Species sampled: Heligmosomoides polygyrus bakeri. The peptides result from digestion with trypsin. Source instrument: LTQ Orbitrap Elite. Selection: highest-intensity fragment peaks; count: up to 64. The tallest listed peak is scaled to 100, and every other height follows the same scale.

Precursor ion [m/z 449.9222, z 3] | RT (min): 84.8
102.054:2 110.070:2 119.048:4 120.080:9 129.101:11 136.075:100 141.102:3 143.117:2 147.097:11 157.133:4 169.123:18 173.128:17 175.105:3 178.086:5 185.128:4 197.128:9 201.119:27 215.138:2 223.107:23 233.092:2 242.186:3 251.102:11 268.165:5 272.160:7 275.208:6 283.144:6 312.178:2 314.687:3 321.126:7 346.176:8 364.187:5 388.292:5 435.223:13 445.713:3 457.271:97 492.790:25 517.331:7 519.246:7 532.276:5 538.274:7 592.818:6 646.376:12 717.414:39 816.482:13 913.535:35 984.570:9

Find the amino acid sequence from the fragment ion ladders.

With m/z 449.9222 and charge 3+, the precursor has a neutral mass of 1346.745 Da.

We read the y series from the C-terminus, starting from water plus a proton (19.018):
y2 275.208: +256.190 = tentatively K + K
y3 388.292: +113.084 = L/I
y4 517.331: +129.039 = E
y5 646.376: +129.045 = E
y6 717.414: +71.038 = A
y7 816.482: +99.068 = V
y8 913.535: +97.053 = P
y9 984.570: +71.035 = A
MH+ - last y ion: 363.18 = a gap, left open

b series from the N-terminal end, starting value H+ (1.007):
b2 251.102: +250.095 = perhaps S + Y (order unknown)
b3 364.187: +113.085 = L/I
b4 435.223: +71.036 = A
b5 532.276: +97.053 = P

These singly charged ions give only part of the sequence: {250.095}LAPVAEEL{256.190}. L = Leu or Ile.

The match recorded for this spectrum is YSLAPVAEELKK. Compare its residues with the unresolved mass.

250.095: YS, 250.095 by calculation
256.190: KK, 256.190 by calculation
The peptide's calculated mass is 1346.745 Da.

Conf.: 0.99
Explained peaks:
102.054 → immonium E
129.101 → y1-H2O
136.075 → immonium Y
157.133 → int. LA-CO
185.128 → int. LA
197.128 → int. PV
223.107 → a2
233.092 → b2-H2O
242.186 → int. LK
251.102 → b2
268.165 → int. APV
272.160 → int. SLA
275.208 → y2
314.687 → y5-H2O 2+
346.176 → b3-H2O
364.187 → b3
388.292 → y3
435.223 → b4
457.271 → y8 2+
492.790 → y9 2+
517.331 → y4
532.276 → b5
592.818 → b11-NH3 2+
646.376 → y5
717.414 → y6
816.482 → y7
913.535 → y8
984.570 → y9